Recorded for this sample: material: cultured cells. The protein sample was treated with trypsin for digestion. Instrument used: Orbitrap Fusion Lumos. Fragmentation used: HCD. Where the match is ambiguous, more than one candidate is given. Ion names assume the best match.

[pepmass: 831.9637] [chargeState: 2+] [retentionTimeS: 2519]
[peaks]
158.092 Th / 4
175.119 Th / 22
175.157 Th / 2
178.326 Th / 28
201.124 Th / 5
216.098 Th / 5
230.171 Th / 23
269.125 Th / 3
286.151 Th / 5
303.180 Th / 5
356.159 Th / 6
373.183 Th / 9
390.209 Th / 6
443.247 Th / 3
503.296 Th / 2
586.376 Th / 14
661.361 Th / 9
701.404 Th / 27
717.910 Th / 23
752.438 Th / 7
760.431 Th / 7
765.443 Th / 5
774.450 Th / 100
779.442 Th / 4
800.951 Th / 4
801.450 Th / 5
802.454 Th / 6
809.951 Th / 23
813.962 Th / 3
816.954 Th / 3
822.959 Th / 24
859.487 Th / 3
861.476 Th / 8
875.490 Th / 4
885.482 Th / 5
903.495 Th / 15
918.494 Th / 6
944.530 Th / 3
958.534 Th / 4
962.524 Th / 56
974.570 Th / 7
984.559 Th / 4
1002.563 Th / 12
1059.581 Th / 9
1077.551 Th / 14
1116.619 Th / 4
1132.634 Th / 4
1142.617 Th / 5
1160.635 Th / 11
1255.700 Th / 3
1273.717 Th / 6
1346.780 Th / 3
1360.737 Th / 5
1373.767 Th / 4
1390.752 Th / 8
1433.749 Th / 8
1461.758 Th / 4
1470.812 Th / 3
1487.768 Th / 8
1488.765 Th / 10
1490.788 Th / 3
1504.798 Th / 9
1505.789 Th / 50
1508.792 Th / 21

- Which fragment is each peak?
    175.12 y1
  303.18 y2
  390.21 y3
  503.30 y4
  661.36 y6
  760.43 y7
  861.48 y8
  962.52 y9
  1077.55 y10
  717.91 y11++
  774.45 y12++
  586.38 b3
  701.40 b4
  802.45 b5
  903.50 b6
  1002.56 b7
  1059.58 b8
  1160.64 b9
  1273.72 b10
  1360.74 b11
  158.09 y1-NH3
  286.15 y2-NH3
  373.18 y3-NH3
  765.44 y12-H2O++
  885.48 b6-H2O
  443.25 b6-H2O++
  984.56 b7-H2O
  1142.62 b9-H2O
  1255.70 b10-H2O
  1470.81 b12-H2O
  201.12 a2
  974.57 a7
  1132.63 a9
  822.96 precursor-H2O++
  216.10 SQ internal
  230.17 cleaved tag

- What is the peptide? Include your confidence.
  DIK[TMT6plex]DTTVGTLSQR
Estimated confidence: very strong, 99%

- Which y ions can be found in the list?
  y1, y2, y3, y4, y6, y7, y8, y9, y10, y11 and y12.

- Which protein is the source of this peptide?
  26S proteasome non-ATPase regulatory subunit 7 (PSMD7, P51665), residues 178 to 190.